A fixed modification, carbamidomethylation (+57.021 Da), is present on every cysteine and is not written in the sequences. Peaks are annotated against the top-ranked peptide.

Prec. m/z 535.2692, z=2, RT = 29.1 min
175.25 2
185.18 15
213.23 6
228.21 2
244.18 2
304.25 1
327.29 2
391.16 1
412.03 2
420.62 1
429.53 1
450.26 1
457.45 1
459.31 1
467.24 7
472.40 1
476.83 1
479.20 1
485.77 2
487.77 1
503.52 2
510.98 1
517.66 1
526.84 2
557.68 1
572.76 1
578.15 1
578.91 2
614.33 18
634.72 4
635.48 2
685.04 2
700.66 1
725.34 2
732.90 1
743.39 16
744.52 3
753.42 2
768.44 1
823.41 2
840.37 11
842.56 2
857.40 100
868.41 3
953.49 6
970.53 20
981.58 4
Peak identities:
mz,ion
467.24,y3 +YER
614.33,y4 +F
743.39,y5 +E
857.40,y6 +N
970.53,y7 +L
485.77,y7^2
213.23,b2 +VL
327.29,b3 +N
840.37,y6-17
953.49,y7-17
185.18,a2
744.52,y5 isotope
Likeliest peptide: VLNEFYER
Confidence: 0.99
Other possibilities: -
Modified residues: none
Formula: C49H72N12O15
Calculated mass: 1068.5240 Da
Explained intensity: 79%
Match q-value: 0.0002
Observed mass: 1068.524 Da

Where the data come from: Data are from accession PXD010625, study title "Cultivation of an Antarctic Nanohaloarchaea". Sample details: run type: fraction series; organism: Candidatus Nanohaloarchaeum antarcticus with Halorubrum lacusprofundi (enrichment co-culture); material: cells (whole cell protein extract); extract: SDS-PAGE gel slice, in-gel trypsin digest; fraction: gel slice 95-175 kDa. Proteins were proteolysed with trypsin. The instrument was Orbitrap Fusion Lumos. The fragment scans are low resolution (about ±0.5 m/z).